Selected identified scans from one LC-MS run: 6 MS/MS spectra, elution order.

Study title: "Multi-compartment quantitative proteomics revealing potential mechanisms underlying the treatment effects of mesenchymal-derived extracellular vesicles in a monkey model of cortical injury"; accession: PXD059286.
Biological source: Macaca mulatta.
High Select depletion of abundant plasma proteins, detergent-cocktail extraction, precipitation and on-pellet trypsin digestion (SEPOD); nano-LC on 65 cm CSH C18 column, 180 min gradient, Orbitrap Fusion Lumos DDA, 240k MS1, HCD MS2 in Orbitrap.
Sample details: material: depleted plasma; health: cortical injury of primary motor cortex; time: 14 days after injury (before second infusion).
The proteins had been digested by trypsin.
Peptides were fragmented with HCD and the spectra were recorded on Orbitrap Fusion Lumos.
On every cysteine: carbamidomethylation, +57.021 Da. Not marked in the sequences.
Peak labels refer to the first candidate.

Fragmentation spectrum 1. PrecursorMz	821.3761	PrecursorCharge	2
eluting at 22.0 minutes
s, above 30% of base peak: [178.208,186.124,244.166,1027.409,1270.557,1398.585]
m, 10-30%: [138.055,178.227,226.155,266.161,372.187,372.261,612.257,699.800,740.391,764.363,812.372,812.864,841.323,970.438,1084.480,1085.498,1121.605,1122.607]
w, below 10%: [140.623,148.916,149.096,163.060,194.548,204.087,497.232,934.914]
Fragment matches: {"y2+": 244.166, "y3+": 372.261, "y6+": 740.391, "y8+": 970.438, "y9+": 1084.480, "y10+": 1270.557, "b4+": 372.187, "b12+": 1398.585, "b12++": 699.800, "y2-H2O+": 226.155, "parent-H2O++": 812.372, "parent-NH3++": 812.864, "GK internal": 186.124, "HK internal": 266.161, "ACHK internal": 497.232}
Candidate: DAGKWNDDACHKPK [90%]
Share of listed intensity explained: 53%; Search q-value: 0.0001

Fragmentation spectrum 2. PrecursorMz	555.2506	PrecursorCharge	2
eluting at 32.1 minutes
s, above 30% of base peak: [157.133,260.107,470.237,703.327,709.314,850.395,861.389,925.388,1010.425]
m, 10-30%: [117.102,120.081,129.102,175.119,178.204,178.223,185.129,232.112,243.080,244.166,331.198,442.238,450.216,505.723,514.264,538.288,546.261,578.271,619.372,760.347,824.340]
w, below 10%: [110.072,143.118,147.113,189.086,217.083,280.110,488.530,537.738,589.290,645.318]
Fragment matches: {"y1+": 147.113, "y2+": 244.166, "y3+": 331.198, "y5+": 589.290, "y6+": 703.327, "y7+": 850.395, "y8+": 1010.425, "b2+": 260.107, "y1-H2O+": 129.102, "a2+": 232.112, "imm F": 120.081}
Candidate: VCFNEESPK [99%]
Share of listed intensity explained: 34%; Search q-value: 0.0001

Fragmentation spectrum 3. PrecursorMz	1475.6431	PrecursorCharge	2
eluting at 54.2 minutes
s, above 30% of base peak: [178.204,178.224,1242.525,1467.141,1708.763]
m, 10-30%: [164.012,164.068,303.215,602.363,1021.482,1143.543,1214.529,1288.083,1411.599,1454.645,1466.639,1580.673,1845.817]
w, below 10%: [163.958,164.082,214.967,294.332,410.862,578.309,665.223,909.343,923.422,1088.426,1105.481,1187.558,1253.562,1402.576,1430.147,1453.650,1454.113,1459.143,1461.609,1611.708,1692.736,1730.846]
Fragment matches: {"y2+": 303.215, "y5+": 602.363, "y10+": 1253.562, "y12+": 1453.650, "y14+": 1611.708, "y15+": 1708.763, "y16+": 1845.817, "y16++": 923.422, "y18++": 1021.482, "y20++": 1143.543, "b6+": 665.223, "b8+": 909.343, "b10+": 1105.481, "b11+": 1242.525, "b25++": 1402.576, "b10-NH3+": 1088.426, "a11+": 1214.529, "parent-H2O++": 1466.639, "parent-NH3++": 1467.141, "PFPVH internal": 578.309, "y12+ M+1": 1454.645}
Candidate: SCESNSPFPVHPGTAECCTTEGLERK [90%]
Share of listed intensity explained: 65%; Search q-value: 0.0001

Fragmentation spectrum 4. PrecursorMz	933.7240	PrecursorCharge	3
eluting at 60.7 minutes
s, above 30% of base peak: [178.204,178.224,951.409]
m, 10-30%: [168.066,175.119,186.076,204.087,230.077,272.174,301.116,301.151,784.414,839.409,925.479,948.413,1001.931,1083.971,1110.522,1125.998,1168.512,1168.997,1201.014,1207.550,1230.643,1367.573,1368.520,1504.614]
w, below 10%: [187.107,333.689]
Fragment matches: {"y1+": 175.119, "y2+": 272.174, "y7+": 948.413, "y10+": 1367.573, "y11+": 1504.614, "y15++": 951.409, "y16++": 1001.931, "b3+": 230.077, "TAQ internal": 301.151}
Candidate: GGDVASM[Oxidation]YTPTAQHCQMMCTFHPR [90%]
Share of listed intensity explained: 31%; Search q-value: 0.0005

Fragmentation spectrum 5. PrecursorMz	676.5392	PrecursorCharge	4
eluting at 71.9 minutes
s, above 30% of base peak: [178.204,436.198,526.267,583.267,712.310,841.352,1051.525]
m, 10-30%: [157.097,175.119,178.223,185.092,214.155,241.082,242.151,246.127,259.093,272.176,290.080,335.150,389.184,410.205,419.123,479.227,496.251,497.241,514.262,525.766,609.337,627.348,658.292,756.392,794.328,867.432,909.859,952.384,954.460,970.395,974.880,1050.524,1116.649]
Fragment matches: {"y1+": 175.119, "y2+": 335.150, "y3+": 436.198, "y4+": 583.267, "y5+": 712.310, "y6+": 841.352, "y7+": 970.395, "y12++": 794.328, "y14++": 909.859, "b2+": 242.151, "b6+": 514.262, "b7+": 627.348, "b8+": 756.392, "y7-H2O+": 952.384, "b5-NH3+": 410.205, "b6-H2O+": 496.251, "b6-NH3+": 497.241, "b7-H2O+": 609.337, "a2+": 214.155, "EE-H2O internal": 241.082, "EE internal": 259.093, "EC internal": 290.080, "EEC internal": 419.123}
Candidate: QLGAGSIEECAAKCEEEEEFTCR [99%]
Share of listed intensity explained: 62%; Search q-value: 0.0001

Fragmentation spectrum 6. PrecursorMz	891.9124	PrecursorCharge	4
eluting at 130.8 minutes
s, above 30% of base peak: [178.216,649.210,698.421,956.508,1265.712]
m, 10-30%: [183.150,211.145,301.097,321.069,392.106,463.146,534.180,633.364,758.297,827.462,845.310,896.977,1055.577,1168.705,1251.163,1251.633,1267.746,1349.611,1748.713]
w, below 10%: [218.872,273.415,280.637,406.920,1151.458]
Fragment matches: {"y6+": 698.421, "y7+": 827.462, "y8+": 956.508, "y9+": 1055.577, "y11+": 1265.712, "y11++": 633.364, "b2+": 321.069, "b3+": 392.106, "b4+": 463.146, "b5+": 534.180, "b6+": 649.210, "PL-CO internal": 183.150, "PL internal": 211.145, "PHECYA internal": 758.297}
Candidate: CCAAADPHECYAKVFDEFQPLVEEPQNLVK [90%]
Share of listed intensity explained: 55%; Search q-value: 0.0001